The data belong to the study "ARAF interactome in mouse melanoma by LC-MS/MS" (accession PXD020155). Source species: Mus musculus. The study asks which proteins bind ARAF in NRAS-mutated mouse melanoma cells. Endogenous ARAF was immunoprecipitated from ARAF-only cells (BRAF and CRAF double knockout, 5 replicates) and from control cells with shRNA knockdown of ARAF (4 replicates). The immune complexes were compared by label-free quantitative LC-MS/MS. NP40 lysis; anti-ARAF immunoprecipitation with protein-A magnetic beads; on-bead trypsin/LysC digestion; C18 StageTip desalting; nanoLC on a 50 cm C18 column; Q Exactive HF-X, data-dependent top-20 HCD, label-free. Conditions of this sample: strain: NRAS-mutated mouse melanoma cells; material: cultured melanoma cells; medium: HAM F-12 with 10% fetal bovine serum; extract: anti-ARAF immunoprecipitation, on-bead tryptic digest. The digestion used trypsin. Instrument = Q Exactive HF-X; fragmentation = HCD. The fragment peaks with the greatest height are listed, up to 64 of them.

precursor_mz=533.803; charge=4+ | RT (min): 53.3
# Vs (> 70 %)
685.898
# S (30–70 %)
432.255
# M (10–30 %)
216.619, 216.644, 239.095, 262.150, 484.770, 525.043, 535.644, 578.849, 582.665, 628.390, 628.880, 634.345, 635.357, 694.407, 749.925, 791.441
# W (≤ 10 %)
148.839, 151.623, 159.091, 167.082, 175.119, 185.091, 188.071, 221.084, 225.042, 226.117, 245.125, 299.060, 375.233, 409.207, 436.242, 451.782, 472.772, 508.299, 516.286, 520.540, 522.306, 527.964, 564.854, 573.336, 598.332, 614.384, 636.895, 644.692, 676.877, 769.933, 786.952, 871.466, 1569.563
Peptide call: FGRIINSRVLVDQTTGLSR, probability 99%
Calculated mass: 2131.1862 Da | Explained intensity: 48% | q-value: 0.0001 | From protein: ELAV-like protein 1 (Elavl1, P70372) | Location: 129-147 | Species: Mus musculus | Measured neutral mass: 2131.183 Da | Order not shown by the fragments: F1-R8
Peak labels: 175.119 -> y1 | 262.150 -> y2 | 375.233 -> y3 | 432.255 -> y4 | 634.345 -> y6 | 472.772 -> b8 2+ | 522.306 -> b9 2+ | 578.849 -> b10 2+ | 628.390 -> b11 2+ | 685.898 -> b12 2+ | 749.925 -> b13 2+ | 245.125 -> y2-NH3 | 791.441 -> b14-H2O 2+